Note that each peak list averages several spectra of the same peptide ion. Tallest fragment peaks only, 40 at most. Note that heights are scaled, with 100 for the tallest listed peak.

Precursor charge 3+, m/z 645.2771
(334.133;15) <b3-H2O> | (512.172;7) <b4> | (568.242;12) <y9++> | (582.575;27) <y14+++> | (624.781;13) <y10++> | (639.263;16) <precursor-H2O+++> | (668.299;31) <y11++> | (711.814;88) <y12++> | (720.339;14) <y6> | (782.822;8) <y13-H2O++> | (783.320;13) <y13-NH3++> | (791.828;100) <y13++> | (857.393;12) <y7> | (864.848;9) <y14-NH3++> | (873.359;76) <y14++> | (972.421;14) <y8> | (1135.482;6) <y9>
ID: STYC[+57.0215]SSLYDHC[+57.0215]QTVGR
Confidence: high
Monoisotopic mass: 1932.8094 Da; Matched intensity: 100%; Residues the ladder does not order: S1-T2, C11-R16

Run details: The sample was obtained from Zea mays. The spectra were recorded with CID fragmentation.